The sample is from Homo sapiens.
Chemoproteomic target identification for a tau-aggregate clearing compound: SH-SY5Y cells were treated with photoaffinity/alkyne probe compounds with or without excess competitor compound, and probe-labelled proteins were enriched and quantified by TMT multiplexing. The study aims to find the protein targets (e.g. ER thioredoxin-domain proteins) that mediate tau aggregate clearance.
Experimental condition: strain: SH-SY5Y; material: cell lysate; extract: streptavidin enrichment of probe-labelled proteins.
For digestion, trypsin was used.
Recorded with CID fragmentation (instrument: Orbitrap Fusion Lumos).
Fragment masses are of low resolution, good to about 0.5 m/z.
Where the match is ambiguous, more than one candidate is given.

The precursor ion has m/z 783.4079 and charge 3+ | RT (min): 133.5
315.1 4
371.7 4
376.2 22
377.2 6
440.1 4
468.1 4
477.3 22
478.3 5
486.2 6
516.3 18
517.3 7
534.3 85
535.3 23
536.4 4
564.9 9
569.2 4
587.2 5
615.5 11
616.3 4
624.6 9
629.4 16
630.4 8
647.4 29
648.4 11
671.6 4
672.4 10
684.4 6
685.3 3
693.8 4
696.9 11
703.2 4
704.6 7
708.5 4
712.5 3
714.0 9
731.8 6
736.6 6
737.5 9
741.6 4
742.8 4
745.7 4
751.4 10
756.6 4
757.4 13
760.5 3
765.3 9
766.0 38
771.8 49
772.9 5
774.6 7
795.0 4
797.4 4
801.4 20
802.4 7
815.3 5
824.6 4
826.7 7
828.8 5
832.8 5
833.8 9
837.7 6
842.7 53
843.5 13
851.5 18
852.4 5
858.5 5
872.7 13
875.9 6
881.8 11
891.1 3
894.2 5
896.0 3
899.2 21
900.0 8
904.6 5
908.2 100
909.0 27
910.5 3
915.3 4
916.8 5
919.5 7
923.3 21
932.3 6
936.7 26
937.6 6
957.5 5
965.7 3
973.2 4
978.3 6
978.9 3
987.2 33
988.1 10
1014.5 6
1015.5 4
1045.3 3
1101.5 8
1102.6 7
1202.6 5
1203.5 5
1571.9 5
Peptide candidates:
1) EIGWTDVGGWTGQGGSILGTK[+229.1629], 0.99
Mods: a TMT 6/10/11-plex tag on K21; Precursor mass error: +0.3 ppm; Matched intensity: 57%; Protein match: ATP-dependent 6-phosphofructokinase, platelet type (PFKP, Q01813); Taxon: Homo sapiens; Stretches of unproven order: E1-W4, D6-V7, G9-W10, G12-G14
Annotated peaks: y1 = 376.2; y1 isotope = 377.2; y2 = 477.3; y2 isotope = 478.3; b4 = 486.2; y3-H2O = 516.3; y3 = 534.3; y3 isotope = 535.3; y10-H2O²⁺ = 564.9; b5 = 587.2; y11-H2O²⁺ = 615.5; y11²⁺ = 624.6; y4-H2O = 629.4; y4 = 647.4; y4 isotope = 648.4; b6-H2O = 684.4; b14-H2O²⁺ = 714.0; b15²⁺ = 751.4; y5 = 760.5; y14²⁺ = 774.6; b7 = 801.4; b7 isotope = 802.4; b17-H2O²⁺ = 842.7; b17²⁺ = 851.5; b8 = 858.5; y16²⁺ = 881.8; b18-H2O²⁺ = 899.2; y7 = 904.6; b18²⁺ = 908.2; b19²⁺ = 936.7; b20²⁺ = 987.2; b10 = 1101.5; b10 isotope = 1102.6; b11 = 1202.6